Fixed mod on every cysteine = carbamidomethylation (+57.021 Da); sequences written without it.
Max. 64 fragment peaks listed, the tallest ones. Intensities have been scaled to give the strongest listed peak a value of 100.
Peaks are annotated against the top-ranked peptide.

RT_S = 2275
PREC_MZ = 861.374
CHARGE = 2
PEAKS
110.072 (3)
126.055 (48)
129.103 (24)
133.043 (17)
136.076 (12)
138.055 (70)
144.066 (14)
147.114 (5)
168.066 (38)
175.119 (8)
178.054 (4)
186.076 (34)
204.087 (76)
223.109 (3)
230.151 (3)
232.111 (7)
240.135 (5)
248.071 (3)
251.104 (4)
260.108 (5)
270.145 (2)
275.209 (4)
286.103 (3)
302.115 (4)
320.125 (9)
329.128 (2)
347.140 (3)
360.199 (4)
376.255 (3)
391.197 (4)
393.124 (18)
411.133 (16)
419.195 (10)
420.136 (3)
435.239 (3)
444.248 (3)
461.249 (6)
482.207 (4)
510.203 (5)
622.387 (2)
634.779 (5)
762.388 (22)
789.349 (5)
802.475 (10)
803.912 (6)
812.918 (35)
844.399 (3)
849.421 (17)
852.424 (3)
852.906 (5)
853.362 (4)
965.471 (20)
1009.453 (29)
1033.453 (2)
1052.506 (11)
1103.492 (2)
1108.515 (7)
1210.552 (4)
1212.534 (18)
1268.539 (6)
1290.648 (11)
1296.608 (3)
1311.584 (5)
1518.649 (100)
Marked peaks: y(1) +R = 175.119; y(3) +GQ = 360.199; y(4) +T = 461.249; y(7) +PGF = 762.388; y(8) +S = 849.421; y(9) +C = 1009.453; y(10) +V = 1108.515; y(11) +C = 1268.539; y(11)++ = 634.779; b(2) +YS = 251.104; b(3) +C = 411.133; b(4) +V = 510.203; b(3)-H2O = 393.124; a(2) = 223.109; a(4) = 482.207; oxonium HexNAc fragment = 138.055; oxonium HexNAc fragment = 144.066; oxonium HexNAc-2H2O = 168.066; oxonium HexNAc-H2O = 186.076; oxonium HexNAc = 204.087; Y0 = 1518.649; CV-CO internal = 232.111; SC internal = 248.071; CV internal = 260.108; SCV-H2O internal = 329.128; SCV internal = 347.140; CVC internal = 420.136; Imm-C(cam) = 133.043; Imm-Y = 136.076
Proposed peptide: YSCVCSPGFTGQR and O-linked sugar of composition HexNAc1 (+203.079 Da), position not fixed by the fragments
Probability correct: 90%
Neutral mass: 1720.733 Da

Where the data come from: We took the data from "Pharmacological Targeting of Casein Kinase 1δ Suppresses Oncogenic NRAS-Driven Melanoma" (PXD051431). Derived from Homo sapiens. The protein sample was treated with trypsin for digestion. Acquisition details: instrument Q Exactive, fragmentation HCD.